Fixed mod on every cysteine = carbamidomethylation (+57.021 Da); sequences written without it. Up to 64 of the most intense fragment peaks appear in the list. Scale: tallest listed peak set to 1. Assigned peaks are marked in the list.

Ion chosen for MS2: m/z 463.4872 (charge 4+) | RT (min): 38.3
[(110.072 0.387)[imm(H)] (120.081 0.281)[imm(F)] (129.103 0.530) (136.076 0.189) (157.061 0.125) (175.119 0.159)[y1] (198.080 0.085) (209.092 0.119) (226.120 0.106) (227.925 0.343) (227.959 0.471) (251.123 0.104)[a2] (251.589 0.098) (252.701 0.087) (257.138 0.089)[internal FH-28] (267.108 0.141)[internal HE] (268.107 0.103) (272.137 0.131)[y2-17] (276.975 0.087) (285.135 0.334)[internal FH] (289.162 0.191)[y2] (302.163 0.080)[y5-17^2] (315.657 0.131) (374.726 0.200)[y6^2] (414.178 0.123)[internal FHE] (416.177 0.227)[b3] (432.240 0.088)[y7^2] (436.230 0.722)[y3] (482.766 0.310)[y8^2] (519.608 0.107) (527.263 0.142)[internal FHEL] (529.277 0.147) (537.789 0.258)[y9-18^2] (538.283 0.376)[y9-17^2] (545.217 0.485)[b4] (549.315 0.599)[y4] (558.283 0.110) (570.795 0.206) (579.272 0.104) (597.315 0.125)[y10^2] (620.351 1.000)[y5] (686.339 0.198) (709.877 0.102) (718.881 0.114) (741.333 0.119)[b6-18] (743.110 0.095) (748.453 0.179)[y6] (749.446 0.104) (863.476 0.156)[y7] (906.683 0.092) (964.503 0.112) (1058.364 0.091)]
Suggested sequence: MFHELTQTDKALFNR, 99%
Modified residues: none; Calculated mass: 1849.9145 Da; Precursor error: +2.8 ppm; Share of listed intensity explained: 63%; Bonds covered: 11 of 14; Neutral mass: 1849.920 Da

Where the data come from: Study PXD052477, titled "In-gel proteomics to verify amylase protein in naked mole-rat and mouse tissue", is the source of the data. The study covers Mus musculus and Heterocephalus glaber. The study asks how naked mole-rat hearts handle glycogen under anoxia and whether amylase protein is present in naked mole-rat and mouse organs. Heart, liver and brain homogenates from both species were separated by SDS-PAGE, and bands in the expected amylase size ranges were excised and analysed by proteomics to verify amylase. Recorded for this sample: extract: in-gel tryptic digest. Protein cleavage by trypsin. Fragment spectra were generated by HCD and measured on Orbitrap Exploris 480.